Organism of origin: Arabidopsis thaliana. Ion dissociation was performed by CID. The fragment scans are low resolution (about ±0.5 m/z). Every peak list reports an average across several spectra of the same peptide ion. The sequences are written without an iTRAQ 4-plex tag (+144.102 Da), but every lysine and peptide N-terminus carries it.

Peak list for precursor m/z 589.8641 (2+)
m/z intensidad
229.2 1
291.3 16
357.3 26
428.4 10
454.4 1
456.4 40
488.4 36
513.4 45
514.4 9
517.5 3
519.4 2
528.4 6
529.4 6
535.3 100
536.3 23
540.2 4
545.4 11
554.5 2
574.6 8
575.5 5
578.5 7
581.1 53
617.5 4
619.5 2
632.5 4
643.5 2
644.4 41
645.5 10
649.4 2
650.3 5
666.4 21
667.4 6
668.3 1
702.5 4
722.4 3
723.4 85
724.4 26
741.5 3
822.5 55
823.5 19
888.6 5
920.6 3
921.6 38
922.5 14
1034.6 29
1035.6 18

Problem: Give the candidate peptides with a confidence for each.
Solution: LVVGMPFK
Assignment confidence: 0.99

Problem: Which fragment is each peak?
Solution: y3 535.3, y5 723.4, y6 822.5, p-H2O++ 581.1, b4 513.4, b5 644.4, b3 456.4, y7 921.6, y5 M+1 724.4, b2 357.3, y3 M+1 536.3, y4 666.4, y6 M+1 823.5, y1 291.3, y7 M+1 922.5, a3 428.4, b5 M+1 645.5, b4 M+1 514.4, y4 M+1 667.4, b7 888.6, b6 741.5, y3-H2O 517.5, y4-NH3 649.4

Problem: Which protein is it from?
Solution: 4-hydroxy-3-methylbut-2-en-1-yl diphosphate synthase (ferredoxin), chloroplastic (ISPG, F4K0E8), residues 437 to 444.

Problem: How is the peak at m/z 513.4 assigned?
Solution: The m/z 513.4 peak is b4, meaning the first 4 residues (LVVG), charge 1+.